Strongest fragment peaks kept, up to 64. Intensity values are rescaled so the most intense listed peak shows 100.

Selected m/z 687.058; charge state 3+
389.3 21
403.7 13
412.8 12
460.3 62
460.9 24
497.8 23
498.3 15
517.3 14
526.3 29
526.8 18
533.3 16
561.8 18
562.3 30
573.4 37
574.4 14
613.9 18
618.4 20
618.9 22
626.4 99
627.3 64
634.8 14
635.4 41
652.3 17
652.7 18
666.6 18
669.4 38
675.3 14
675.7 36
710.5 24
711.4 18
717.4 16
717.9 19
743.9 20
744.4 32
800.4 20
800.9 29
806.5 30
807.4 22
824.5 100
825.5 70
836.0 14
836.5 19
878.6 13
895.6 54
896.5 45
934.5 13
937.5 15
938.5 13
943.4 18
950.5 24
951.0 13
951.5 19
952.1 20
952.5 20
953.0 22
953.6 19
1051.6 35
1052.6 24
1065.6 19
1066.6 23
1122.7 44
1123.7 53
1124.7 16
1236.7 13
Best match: [TMTpro]-SYAPTIGGLANHLATLR
Reliability: 0.99
Molecular formula: C86[13C]7H152N24[15N]2O26
Explained intensity: 47%
Protein: 1-deoxy-D-xylulose-5-phosphate synthase (dxs, A0A291QIA1)
Species: Streptomyces formicae
Stretches of unproven order: S1-A3, P4-I6, A10-N11, T15-R17
Peak labels:
824.5	y7+ or b5+
626.4	b3+
460.3	y4+
895.6	y8+
1122.7	y11+
573.4	y5+
675.7	b11++
1051.6	b8+
806.5	b5-H2O+ or y7-H2O+
562.3	y11++
526.3	b8++
800.9	b13++
710.5	y6+
1052.6	b8+ M+1
389.3	y3+
743.9	b12++ or y15-H2O++
618.4	y12++ or b10++
717.9	y14++
1065.6	y10+
666.6	b11-H2O++
533.3	y10++
937.5	b6+
836.0	b14++
574.4	y5+ M+1
517.3	b8-H2O++

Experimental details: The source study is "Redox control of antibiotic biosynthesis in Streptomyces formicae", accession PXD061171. Sample source (organism): Streptomyces formicae. Digestion protease: trypsin. How were the spectra acquired? On Orbitrap Eclipse, using CID. Fragment masses are of low resolution, good to about 0.5 m/z.